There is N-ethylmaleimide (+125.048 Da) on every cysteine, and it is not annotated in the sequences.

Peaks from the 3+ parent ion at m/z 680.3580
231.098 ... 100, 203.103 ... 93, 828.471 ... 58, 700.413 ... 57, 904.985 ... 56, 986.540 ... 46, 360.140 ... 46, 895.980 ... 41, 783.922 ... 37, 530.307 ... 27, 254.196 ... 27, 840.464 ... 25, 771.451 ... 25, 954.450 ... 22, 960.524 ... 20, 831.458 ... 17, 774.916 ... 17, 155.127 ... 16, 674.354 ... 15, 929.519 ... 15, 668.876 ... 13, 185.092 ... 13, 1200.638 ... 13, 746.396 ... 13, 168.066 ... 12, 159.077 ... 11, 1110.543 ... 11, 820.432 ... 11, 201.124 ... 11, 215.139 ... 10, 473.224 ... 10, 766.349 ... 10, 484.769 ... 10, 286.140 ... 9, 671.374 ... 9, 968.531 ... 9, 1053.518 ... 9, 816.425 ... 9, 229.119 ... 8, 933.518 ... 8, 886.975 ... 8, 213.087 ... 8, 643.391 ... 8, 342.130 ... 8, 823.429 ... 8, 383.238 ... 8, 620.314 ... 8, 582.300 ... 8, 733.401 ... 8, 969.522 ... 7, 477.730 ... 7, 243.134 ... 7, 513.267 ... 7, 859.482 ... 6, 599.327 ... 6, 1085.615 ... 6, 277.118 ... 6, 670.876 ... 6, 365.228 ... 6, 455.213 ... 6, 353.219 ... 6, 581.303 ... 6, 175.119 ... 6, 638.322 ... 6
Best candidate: TEELTEK(+8)DVGTGAGLFEVK(+8) 99%
Elemental formula: C76[13C]12H143N17[15N]4O33
Theoretical neutral mass: 2038.0441 Da
Mass error: +3.9 ppm
Matched intensity: 82%
From protein: T-complex protein 1 subunit gamma (CCT3, P48605)
Species: Drosophila melanogaster
Fragment annotation: {"155.127": "y1", "254.196": "y2", "383.238": "y3", "530.307": "y4", "643.391": "y5", "700.413": "y6", "771.451": "y7", "828.471": "y8", "929.519": "y9", "986.540": "y10", "1085.615": "y11", "1200.638": "y12", "668.876": "y13++", "733.401": "y14++", "783.922": "y15++", "840.464": "y16++", "904.985": "y17++", "231.098": "b2", "360.140": "b3", "473.224": "b4", "954.450": "b8", "477.730": "b8++", "1053.518": "b9", "1110.543": "b10", "365.228": "y3-H2O", "968.531": "y10-H2O", "484.769": "y10-H2O++", "774.916": "y15-H2O++", "831.458": "y16-H2O++", "895.980": "y17-H2O++", "213.087": "b2-H2O", "342.130": "b3-H2O", "455.213": "b4-H2O", "203.103": "a2", "674.354": "parent-H2O+++", "159.077": "int GT", "201.124": "int EV-CO", "215.139": "int LT", "229.119": "int EV", "243.134": "int EL", "277.118": "int FE"}

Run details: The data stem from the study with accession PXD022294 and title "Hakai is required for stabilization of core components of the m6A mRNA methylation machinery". Sample origin: Drosophila melanogaster. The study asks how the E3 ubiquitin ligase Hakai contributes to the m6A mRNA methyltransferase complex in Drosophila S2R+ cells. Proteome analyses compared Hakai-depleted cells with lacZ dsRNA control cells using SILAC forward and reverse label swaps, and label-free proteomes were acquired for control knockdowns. Peptides were produced with trypsin as the protease. Instrument: Q Exactive Plus; fragmentation: HCD.